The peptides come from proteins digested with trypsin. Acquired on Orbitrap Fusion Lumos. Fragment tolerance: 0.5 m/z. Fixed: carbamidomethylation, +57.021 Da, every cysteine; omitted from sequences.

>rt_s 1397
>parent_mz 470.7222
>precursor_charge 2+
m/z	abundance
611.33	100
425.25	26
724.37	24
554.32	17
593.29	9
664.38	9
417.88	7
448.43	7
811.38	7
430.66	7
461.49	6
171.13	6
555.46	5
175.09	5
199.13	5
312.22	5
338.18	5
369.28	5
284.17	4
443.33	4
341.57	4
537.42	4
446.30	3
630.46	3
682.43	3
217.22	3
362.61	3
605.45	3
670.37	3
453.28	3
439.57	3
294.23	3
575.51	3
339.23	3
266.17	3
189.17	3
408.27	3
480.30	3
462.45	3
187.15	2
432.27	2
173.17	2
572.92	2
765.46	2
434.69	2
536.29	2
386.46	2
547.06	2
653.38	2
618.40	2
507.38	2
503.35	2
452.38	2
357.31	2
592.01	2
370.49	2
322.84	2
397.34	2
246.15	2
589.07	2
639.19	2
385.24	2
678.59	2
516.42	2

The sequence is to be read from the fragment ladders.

Precursor m/z 470.7222, charge 2+, neutral mass 939.430 Da.

Reading the y ions from the C-terminus, with water plus a proton (19.018) as the start:
y1 175.09: +156.07 = R
y2 338.18: +163.09 = Y
y3 425.25: +87.07 = S
y4 554.32: +129.07 = E
y5 611.33: +57.01 = G
y6 724.37: +113.04 = L/I
y7 811.38: +87.01 = S
Between the last y ion and the whole peptide (MH+): 129.06 = E

ESIGESYR, calculated mass 939.430 Da, is the peptide that was matched. The masses do not tell L from I, so that choice is not read from the ladders.

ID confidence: high
Annotation: y1 = 175.09; a2 = 189.17; b2-H2O = 199.13; b2 = 217.22; b3-H2O = 312.22; y2 = 338.18; b4-H2O = 369.28; y3-NH3 = 408.27; y3 = 425.25; y4-H2O = 536.29; y4 = 554.32; y4 isotope = 555.46; y5-H2O = 593.29; y5 = 611.33; y6 = 724.37; y7 = 811.38